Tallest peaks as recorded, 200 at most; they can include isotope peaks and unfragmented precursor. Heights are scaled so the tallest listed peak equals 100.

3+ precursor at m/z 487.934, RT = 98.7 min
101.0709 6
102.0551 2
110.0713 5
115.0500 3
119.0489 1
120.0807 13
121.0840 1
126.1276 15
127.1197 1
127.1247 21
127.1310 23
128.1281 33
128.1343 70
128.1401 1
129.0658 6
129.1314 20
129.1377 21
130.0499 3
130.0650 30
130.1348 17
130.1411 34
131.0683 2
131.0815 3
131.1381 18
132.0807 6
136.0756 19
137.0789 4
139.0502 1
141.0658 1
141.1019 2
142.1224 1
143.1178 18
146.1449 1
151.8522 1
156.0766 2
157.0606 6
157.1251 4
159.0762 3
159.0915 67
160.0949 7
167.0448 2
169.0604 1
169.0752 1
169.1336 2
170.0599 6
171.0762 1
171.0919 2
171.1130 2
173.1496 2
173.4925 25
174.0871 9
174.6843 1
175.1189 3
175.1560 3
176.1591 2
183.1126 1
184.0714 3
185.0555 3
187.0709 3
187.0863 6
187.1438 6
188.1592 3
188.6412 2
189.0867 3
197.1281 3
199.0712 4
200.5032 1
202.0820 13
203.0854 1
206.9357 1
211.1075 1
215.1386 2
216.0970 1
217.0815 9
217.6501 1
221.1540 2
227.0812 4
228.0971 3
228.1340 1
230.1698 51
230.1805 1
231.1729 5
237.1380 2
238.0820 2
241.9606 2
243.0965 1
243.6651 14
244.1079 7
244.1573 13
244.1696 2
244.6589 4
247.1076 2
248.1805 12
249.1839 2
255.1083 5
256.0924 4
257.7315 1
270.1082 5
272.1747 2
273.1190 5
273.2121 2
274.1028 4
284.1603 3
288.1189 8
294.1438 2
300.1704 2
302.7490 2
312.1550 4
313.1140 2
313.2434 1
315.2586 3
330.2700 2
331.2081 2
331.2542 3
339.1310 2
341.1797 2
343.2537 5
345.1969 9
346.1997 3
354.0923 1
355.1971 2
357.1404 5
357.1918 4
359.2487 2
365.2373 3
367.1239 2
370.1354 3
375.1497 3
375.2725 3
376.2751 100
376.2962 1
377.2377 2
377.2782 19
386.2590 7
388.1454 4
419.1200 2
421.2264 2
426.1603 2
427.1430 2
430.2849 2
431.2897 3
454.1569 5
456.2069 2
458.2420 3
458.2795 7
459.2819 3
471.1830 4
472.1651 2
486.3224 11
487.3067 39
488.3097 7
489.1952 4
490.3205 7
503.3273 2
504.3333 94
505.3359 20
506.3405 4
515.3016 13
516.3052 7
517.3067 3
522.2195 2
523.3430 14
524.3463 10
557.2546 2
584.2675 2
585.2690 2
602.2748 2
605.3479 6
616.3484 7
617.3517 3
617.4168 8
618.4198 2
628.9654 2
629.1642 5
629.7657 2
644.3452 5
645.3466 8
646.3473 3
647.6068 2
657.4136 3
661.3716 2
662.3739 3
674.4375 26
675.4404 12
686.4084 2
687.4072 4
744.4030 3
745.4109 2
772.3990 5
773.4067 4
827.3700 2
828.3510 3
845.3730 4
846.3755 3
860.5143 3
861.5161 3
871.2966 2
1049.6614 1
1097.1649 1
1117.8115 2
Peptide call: NSADTLWGIQK[TMT6plex]
P(correct): 0.99
Calculated mass: 1460.7826 Da
Matched intensity: 63%
Bonds covered: 8 of 10
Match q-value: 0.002
Precursor neutral mass: 1460.780 Da
Residues whose order the peaks leave open: N1-S2, T5-L6
Labelled peaks: y1 at 376.2751, y1(2+) at 188.6412, y2 at 504.3333, y3 at 617.4168, y4 at 674.4375, y5 at 860.5143, b2 at 202.0820, b3 at 273.1190, b4 at 388.1454, b6 at 602.2748, b8 at 845.3730, y1-17 at 359.2487, y2-18 at 486.3224, y2-17(2+) at 244.1573, y4-17 at 657.4136, b2-18 at 184.0714, b2-17 at 185.0555, b3-18 at 255.1083, b3-17 at 256.0924, b4-18 at 370.1354, b5-18 at 471.1830, b5-17 at 472.1651, b6-18 at 584.2675, b8-18 at 827.3700, b8-17 at 828.3510, a2 at 174.0871, int. SA-28 at 131.0815, int. SA-18 at 141.0658, int. GI-28 at 143.1178, int. SA at 159.0762, int. GI at 171.1130, int. AD at 187.0709, int. TL-28 at 187.1438, int. DT-28 at 189.0867, int. TL-18 at 197.1281, int. DT-18 at 199.0712, int. TL at 215.1386, int. DT at 217.0815, int. WG at 244.1079, int. ADT-18 at 270.1082, int. LW-28 at 272.1747, int. SAD at 274.1028, int. ADT at 288.1189, int. LW at 300.1704, int. LWG at 357.1918, int. SADT at 375.1497, int. TLWG at 458.2420, immonium Q at 101.0709, immonium W at 159.0915, intact tag at 230.1698, reporter ion at 126.1276, reporter ion at 127.1197, reporter ion at 127.1247, reporter ion at 127.1310, reporter ion at 128.1281, reporter ion at 128.1343, reporter ion at 128.1401, reporter ion at 129.1314, reporter ion at 129.1377, reporter ion at 130.1348, reporter ion at 130.1411, reporter ion at 131.1381, immonium W+i at 160.0949, b2+i at 203.0854, intact tag+i at 231.1729, y2-17(2+)+i at 244.6589, y1+i at 377.2782, y2+i at 505.3359, y2+2i at 506.3405, y3+i at 618.4198, y4+i at 675.4404, b8+i at 846.3755, y5+i at 861.5161

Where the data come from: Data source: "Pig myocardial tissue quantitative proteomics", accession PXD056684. The sample material stems from Sus scrofa domesticus. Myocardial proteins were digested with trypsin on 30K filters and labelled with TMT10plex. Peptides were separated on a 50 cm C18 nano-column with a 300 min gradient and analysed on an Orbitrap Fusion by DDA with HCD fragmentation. Conditions of this sample: strain: Large White; material: myocardial tissue. Protease for the digest: trypsin. Spectra were acquired by HCD fragmentation; the instrument was Orbitrap Fusion.